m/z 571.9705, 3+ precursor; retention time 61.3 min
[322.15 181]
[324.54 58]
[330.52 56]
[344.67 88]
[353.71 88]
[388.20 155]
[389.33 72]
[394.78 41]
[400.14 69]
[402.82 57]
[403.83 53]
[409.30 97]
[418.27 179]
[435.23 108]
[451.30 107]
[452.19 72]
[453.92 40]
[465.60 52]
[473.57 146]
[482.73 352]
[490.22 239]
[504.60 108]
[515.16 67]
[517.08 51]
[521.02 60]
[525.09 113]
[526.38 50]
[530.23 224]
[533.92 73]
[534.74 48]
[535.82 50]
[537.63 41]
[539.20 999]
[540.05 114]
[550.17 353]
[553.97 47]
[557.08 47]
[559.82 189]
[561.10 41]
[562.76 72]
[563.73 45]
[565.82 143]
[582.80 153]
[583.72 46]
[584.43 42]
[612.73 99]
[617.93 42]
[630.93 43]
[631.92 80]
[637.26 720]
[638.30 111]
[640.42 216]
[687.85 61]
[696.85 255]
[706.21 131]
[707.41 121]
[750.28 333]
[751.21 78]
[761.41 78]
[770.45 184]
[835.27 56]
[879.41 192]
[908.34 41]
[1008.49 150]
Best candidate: GK[TMTpro]SEEELSDLFR
Confidence: 0.99
Error: -0.5 ppm
Matched intensity: 65%
Bonds covered: 9 of 11
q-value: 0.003
From protein: Troponin C, slow skeletal and cardiac muscles (TNNC1, P63316)
Neutral mass: 1712.890 Da
Interpreted peaks: 322.15 [y2 +FR], 435.23 [y3 +L], 550.17 [y4 +D], 637.26 [y5 +S], 750.28 [y6 +L], 879.41 [y7 +E], 1008.49 [y8 +E], 504.60 [y8^2], 612.73 [y10^2 +SE], 490.22 [b2 +GK[TMTpro]], 706.21 [b4 +SE], 353.71 [b4^2], 835.27 [b5 +E], 418.27 [b5^2], 482.73 [b6^2 +E], 539.20 [b7^2 +L], 582.80 [b8^2 +S], 640.42 [b9^2 +D], 696.85 [b10^2 +L], 770.45 [b11^2 +F], 530.23 [b7-H2O^2], 638.30 [y5 13C], 751.21 [y6 13C]

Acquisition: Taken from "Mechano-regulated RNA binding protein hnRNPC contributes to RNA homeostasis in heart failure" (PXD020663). Sample origin: Homo sapiens. Proteolysis was carried out with trypsin. Acquisition details: instrument Orbitrap Fusion Lumos, fragmentation CID. The fragment scans are low resolution (about ±0.5 m/z).